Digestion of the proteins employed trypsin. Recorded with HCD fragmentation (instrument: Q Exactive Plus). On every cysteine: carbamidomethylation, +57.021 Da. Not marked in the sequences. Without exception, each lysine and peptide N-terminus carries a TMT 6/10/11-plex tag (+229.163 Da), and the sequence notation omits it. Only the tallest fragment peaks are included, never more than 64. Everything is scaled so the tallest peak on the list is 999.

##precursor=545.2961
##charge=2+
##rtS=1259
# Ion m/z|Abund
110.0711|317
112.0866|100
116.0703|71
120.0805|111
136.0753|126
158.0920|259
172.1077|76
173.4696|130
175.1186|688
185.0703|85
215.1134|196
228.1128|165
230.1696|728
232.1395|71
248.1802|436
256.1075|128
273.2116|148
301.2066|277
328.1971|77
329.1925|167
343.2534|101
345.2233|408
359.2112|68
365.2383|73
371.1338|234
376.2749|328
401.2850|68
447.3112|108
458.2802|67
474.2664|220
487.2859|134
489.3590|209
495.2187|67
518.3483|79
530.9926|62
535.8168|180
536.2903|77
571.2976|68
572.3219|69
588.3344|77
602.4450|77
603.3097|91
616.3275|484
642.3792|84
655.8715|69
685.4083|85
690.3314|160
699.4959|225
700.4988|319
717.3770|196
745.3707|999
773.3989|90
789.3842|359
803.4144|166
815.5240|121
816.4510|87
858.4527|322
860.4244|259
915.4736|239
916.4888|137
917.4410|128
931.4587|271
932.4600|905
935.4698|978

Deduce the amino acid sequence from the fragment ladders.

With a charge of 2+, the precursor at m/z 545.2961 amounts to 1088.578 Da as a neutral molecule.

y ladder, read from the C-terminal end, beginning with water plus a proton (19.018):
y1 175.1186: +156.1008 = R
y2 232.1395: +57.0209 = G
y3 345.2233: +113.0838 = L/I
y4 474.2664: +129.0431 = E
y5 603.3097: +129.0433 = E
y6 789.3842: +186.0745 = W
MH+ exceeds the last y ion by 300.20, corresponding to A with the terminal +229.16

b-ion ladder, read starting at the N-terminus, from a single proton (1.007):
b1 301.2066: +300.1993 = A with the terminal +229.16
b2 487.2859: +186.0793 = W
b3 616.3275: +129.0416 = E
b4 745.3707: +129.0432 = E
b5 858.4527: +113.0820 = L/I
b6 915.4736: +57.0209 = G
Between the last b ion and the whole peptide (MH+ - H2O): 156.10 = R

AWEELGR, calculated mass 1088.582 Da, is the peptide that was matched. The mass differences alone cannot distinguish L from I.

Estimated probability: 0.99
Peak identities: {"745.3707": "b_4", "230.1696": "intact tag", "175.1186": "y_1", "616.3275": "b_3", "345.2233": "y_3", "789.3842": "y_6", "858.4527": "b_5", "301.2066": "b_1", "158.0920": "y_1-NH3", "915.4736": "b_6", "474.2664": "y_4", "215.1134": "y_2-NH3", "717.3770": "a_4", "273.2116": "a_1", "487.2859": "b_2", "112.0866": "immonium R-NH3", "603.3097": "y_5", "588.3344": "a_3", "328.1971": "y_3-NH3", "536.2903": "p-H2O^2", "232.1395": "y_2"}